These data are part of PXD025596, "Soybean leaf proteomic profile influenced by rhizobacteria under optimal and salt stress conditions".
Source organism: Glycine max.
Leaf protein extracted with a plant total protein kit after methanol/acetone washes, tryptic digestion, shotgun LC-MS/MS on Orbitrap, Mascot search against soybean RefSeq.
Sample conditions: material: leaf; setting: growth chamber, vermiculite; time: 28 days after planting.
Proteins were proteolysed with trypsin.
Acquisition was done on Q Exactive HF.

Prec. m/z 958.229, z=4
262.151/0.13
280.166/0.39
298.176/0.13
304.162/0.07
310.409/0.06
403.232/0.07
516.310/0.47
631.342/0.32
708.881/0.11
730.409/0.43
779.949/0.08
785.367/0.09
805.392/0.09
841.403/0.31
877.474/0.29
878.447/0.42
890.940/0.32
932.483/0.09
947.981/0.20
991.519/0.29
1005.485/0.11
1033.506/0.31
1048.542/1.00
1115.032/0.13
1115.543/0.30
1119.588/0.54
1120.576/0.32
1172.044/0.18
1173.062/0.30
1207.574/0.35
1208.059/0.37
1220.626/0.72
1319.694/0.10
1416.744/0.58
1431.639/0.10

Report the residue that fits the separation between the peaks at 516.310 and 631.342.
The observed gap, 115.032, agrees with the residue mass of aspartate (D), 115.027.

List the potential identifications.
VKDNPNLDEC[Carbamidomethyl]VFHIVLDGYNAPVTAGNFVDLVER
P(correct): 0.99

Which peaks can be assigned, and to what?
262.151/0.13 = unassigned
280.166/0.39 = internal PVT-H2O
298.176/0.13 = internal PVT
304.162/0.07 = y2
310.409/0.06 = unassigned
403.232/0.07 = y3
516.310/0.47 = y4
631.342/0.32 = y5
708.881/0.11 = y13 2+
730.409/0.43 = y6
779.949/0.08 = unassigned
785.367/0.09 = unassigned
805.392/0.09 = b21 3+
841.403/0.31 = b14 2+
877.474/0.29 = y7
878.447/0.42 = b8-H2O
890.940/0.32 = b15 2+
932.483/0.09 = unassigned
947.981/0.20 = unassigned
991.519/0.29 = y8
1005.485/0.11 = unassigned
1033.506/0.31 = b18 2+
1048.542/1.00 = y9
1115.032/0.13 = b19 2+
1115.543/0.30 = b19 2+ M+1
1119.588/0.54 = y10
1120.576/0.32 = unassigned
1172.044/0.18 = b20 2+
1173.062/0.30 = unassigned
1207.574/0.35 = b21 2+
1208.059/0.37 = unassigned
1220.626/0.72 = y11
1319.694/0.10 = y12
1416.744/0.58 = y13
1431.639/0.10 = b12

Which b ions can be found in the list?
b12, b14, b15, b18, b19, b20 and b21.

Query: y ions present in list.
y2, y3, y4, y5, y6, y7, y8, y9, y10, y11, y12 and y13.